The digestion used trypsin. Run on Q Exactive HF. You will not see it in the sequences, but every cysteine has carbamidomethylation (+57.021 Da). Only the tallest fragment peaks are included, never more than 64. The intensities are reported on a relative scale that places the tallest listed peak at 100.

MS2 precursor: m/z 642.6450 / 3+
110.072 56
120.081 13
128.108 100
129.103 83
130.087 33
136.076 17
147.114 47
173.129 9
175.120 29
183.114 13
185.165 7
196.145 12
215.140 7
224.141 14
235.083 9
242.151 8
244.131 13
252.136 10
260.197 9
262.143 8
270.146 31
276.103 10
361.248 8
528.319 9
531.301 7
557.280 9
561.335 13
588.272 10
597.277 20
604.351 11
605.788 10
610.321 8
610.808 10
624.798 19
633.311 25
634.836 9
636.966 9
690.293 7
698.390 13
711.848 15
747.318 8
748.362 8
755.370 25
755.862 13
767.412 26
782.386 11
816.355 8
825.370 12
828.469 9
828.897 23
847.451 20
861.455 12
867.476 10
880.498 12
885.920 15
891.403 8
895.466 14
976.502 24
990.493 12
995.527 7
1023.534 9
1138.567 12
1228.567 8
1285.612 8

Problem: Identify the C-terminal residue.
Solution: Lysine [K].

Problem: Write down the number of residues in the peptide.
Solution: 16 amino acid residues.

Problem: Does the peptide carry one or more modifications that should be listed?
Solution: Yes. To be listed: acetylation on the N-terminus.

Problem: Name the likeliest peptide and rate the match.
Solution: {"[+42.0106]-LNFSHGTHEYHAETIK": "90%"}

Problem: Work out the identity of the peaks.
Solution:
* 147.114 = y1
* 260.197 = y2
* 361.248 = y3
* 561.335 = y5
* 698.390 = y6
* 861.455 = y7
* 990.493 = y8
* 1285.612 = y11
* 711.848 = y12++
* 755.370 = y13++
* 828.897 = y14++
* 885.920 = y15++
* 270.146 = b2
* 129.103 = y1-H2O
* 130.087 = y1-NH3
* 252.136 = b2-H2O
* 825.370 = b14-NH3++
* 128.108 = a1
* 242.151 = a2
* 636.966 = parent-NH3+++
* 215.140 = internal TI
* 110.072 = imm. H
* 120.081 = imm. F
* 136.076 = imm. Y

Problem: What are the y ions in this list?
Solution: y1, y2, y3, y5, y6, y7, y8, y11, y12, y13, y14 and y15.

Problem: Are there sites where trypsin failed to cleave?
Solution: The peptide contains none.

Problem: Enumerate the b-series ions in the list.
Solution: b2.

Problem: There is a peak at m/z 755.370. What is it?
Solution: That peak, m/z 755.370, is y13++: the last 13 residues (SHGTHEYHAETIK), charge 2+.